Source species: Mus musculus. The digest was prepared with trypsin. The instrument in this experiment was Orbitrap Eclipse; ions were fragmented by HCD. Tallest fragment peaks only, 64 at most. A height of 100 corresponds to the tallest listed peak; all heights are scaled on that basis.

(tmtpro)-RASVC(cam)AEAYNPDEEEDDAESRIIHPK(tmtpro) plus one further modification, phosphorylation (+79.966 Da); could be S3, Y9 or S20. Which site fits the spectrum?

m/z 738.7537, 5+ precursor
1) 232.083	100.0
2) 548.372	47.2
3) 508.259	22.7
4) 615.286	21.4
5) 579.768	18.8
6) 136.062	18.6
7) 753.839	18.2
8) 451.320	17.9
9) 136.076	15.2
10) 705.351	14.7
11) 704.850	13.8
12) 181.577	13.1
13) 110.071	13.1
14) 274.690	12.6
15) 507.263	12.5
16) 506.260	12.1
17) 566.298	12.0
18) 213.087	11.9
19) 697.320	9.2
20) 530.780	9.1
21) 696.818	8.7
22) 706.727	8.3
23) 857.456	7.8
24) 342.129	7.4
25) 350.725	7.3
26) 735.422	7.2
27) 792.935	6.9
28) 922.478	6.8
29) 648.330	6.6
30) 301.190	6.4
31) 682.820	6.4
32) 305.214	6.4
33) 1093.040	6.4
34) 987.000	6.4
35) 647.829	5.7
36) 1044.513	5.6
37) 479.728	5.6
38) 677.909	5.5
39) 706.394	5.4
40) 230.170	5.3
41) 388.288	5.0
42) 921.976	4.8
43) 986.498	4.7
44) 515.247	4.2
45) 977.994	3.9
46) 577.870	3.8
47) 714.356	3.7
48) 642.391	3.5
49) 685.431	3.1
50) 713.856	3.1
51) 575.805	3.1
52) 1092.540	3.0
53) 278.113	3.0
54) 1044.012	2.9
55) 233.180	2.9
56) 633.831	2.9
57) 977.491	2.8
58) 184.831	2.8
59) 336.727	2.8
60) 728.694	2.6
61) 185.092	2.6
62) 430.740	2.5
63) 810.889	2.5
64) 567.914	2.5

A fit to b5++ at 479.728, b7++ at 579.768 and b8++ at 615.286 is obtained with S3 and not with Y9. On the basis of b7++ at 579.768, b8++ at 615.286 and b10++ at 753.839, the site that fits is S3, not S20. The site turns out to be S3: (tmtpro)-RAS(ph)VC(cam)AEAYNPDEEEDDAESRIIHPK(tmtpro).

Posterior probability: 99%
Assigned peaks:
110.071  imm H
136.076  imm Y
185.092  PD-CO internal
213.087  PD internal
274.690  y2++
278.113  YN internal
301.190  b3-H3PO4++
305.214  whole tag
342.129  PDE internal
350.725  b4-H3PO4++
430.740  b5-H3PO4++
451.320  y1+
479.728  b5++
515.247  b6++
530.780  b7-H3PO4++
548.372  y2+
566.298  b8-H3PO4++
577.870  y7++
579.768  b7++
615.286  b8++
642.391  y8++
647.829  b9-H3PO4++
648.330  b9-H3PO4++ 13C
677.909  y9++
685.431  y3+
696.818  b9++
697.320  b9++ 13C
704.850  b10-H3PO4++
705.351  b10-H3PO4++ 13C
728.694  y16+++
735.422  y10++
753.839  b10++
792.935  y11++
810.889  b12-H3PO4++
857.456  y12++
921.976  y13++
922.478  y13++ 13C
977.491  y14-H2O++
977.994  y14-NH3++
986.498  y14++
987.000  y14++ 13C
1044.012  y15++
1044.513  y15++ 13C
1092.540  y16++
1093.040  y16++ 13C